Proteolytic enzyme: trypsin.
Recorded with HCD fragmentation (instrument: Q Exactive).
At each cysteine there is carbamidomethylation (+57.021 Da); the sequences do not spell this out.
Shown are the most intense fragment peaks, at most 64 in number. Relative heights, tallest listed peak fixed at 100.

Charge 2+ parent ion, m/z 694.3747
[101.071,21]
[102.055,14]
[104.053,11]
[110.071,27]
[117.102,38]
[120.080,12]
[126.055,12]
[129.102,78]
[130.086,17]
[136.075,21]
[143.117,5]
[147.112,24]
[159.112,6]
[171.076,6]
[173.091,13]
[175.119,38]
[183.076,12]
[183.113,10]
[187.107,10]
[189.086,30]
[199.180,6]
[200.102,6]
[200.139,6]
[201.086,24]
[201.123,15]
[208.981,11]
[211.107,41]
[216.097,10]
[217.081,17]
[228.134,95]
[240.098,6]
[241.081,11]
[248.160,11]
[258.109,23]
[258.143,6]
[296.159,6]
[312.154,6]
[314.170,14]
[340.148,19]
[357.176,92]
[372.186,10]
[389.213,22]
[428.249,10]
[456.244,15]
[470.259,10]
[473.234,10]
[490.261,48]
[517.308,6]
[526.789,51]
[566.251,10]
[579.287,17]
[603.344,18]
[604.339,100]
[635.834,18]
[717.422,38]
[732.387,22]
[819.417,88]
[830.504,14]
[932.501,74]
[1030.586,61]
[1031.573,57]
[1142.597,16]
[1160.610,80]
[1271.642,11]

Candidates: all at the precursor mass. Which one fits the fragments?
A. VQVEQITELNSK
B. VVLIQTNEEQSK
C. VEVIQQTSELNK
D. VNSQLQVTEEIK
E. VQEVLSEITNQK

(E)
A count of matched b and y ions gives 5 for A, 1 for B, 2 for C, 1 for D and 12 for E.

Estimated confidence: very high
What each peak is: 228.134 = b2, 357.176 = b3, 819.417 = y7, 1160.610 = y10, 129.102 = y1-H2O, 932.501 = y8, 1031.573 = y9, 490.261 = y4, 211.107 = b2-NH3, 189.086 = int(SE-CO), 147.112 = y1, 258.109 = int(QE), 389.213 = y3, 732.387 = y6, 101.071 = imm(Q), 340.148 = b3-NH3, 603.344 = y5, 635.834 = y11-H2O++, 130.086 = y1-NH3, 217.081 = int(SE), 1142.597 = y10-H2O, 201.123 = int(LS), 456.244 = b4, 102.055 = imm(E), 1271.642 = y11-NH3, 428.249 = a4, 216.097 = int(TN), 473.234 = y4-NH3, 372.186 = y3-NH3, 183.113 = int(LS-H2O), 470.259 = int(QEVL), 200.139 = a2, 258.143 = y2-NH3, 240.098 = int(QE-H2O)